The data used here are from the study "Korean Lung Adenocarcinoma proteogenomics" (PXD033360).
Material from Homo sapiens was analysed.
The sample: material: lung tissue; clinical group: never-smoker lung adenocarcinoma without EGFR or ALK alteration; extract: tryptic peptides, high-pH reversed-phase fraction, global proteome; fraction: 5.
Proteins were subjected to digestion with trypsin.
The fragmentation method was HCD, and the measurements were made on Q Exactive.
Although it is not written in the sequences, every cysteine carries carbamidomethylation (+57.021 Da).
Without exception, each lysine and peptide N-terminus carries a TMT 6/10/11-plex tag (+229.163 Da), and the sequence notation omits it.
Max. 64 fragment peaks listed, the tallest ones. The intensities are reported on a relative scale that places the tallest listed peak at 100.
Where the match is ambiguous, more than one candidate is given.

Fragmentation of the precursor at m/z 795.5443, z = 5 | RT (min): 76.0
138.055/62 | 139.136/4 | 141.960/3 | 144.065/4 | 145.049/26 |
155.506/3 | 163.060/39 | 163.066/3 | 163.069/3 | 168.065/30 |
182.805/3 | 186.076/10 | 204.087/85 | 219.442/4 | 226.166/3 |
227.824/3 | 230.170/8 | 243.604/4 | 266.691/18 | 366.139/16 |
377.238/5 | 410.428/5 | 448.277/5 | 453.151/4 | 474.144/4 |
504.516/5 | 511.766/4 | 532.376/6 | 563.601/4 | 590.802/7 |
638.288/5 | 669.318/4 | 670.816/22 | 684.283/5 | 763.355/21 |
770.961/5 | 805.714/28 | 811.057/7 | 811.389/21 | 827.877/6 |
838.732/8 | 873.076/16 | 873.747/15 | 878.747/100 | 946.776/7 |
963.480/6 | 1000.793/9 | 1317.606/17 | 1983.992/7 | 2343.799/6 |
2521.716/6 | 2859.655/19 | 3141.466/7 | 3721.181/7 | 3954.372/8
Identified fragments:
| m/z | ion |
|---|---|
| 532.376 | y2 |
| 266.691 | y2^2 |
| 511.766 | y6^2 |
| 590.802 | y8^2 |
| 670.816 | y9^2 |
| 763.355 | y11^2 |
| 827.877 | y12^2 |
| 377.238 | b1 |
| 448.277 | b2 |
| 963.480 | b7 |
| 138.055 | HexNAc fragment |
| 144.065 | HexNAc fragment |
| 168.065 | HexNAc-2H2O |
| 186.076 | HexNAc-H2O |
| 204.087 | HexNAc |
| 366.139 | HexHexNAc |
| 811.057 | Y0^3 |
| 878.747 | Y1^3 |
| 1317.606 | Y1^2 |
| 230.170 | tag ion |
| 811.389 | Y0^3 M+1 |
ID: FAN(+1540.53)NTEGQCGTCTNDRK picked at isotope +2
Confidence in the match: strong
Intensity explained: 62% | Backbone bonds with an ion: 9 of 16 | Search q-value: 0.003 | Species: Homo sapiens